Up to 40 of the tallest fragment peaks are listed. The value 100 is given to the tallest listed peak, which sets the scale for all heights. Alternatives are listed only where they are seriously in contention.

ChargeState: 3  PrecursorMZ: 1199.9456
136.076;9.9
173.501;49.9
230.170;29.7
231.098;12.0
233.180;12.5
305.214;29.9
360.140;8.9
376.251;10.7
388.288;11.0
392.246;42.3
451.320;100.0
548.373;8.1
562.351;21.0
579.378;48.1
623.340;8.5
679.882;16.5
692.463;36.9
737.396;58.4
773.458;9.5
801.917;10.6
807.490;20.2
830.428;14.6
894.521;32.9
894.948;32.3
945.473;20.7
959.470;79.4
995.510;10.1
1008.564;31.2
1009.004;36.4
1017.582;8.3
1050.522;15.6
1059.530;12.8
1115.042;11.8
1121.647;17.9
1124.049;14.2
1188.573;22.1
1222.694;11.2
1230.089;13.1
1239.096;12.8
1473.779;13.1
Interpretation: (tmtpro)-SPQRPFPMIDEGEEVTEETLNSDIQK(tmtpro) - 0.99
Molecular formula: C143[13C]14H251N35[15N]4O54S | Theoretical neutral mass: 3596.8165 Da | Matched intensity: 83% | Backbone bonds with an ion: 21 of 25 | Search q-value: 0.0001 | Protein: DNA repair protein SWI5 homolog (Swi5, A0A8L2QIG3) | Protein's organism: Rattus norvegicus
Peaks accounted for:
| m/z | ion |
|---|---|
| 451.320 | y1+ |
| 579.378 | y2+ |
| 692.463 | y3+ |
| 807.490 | y4+ |
| 894.521 | y5+ |
| 1008.564 | y6+ |
| 1121.647 | y7+ |
| 1222.694 | y8+ |
| 392.246 | b1+ |
| 773.458 | b4+ |
| 1017.582 | b6+ |
| 623.340 | b8++ |
| 679.882 | b9++ |
| 1473.779 | b10+ |
| 737.396 | b10++ |
| 801.917 | b11++ |
| 830.428 | b12++ |
| 894.948 | b13++ |
| 959.470 | b14++ |
| 1009.004 | b15++ |
| 1059.530 | b16++ |
| 1124.049 | b17++ |
| 1188.573 | b18++ |
| 1239.096 | b19++ |
| 562.351 | y2-NH3+ |
| 1050.522 | b16-H2O++ |
| 1115.042 | b17-H2O++ |
| 1230.089 | b19-H2O++ |
| 231.098 | TE internal |
| 360.140 | TEE internal |
| 305.214 | intact tag |

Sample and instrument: The sample was taken from Rattus norvegicus. The sample: material: whole brain. Protein digestion was performed with trypsin. Instrument: Orbitrap Fusion, HCD.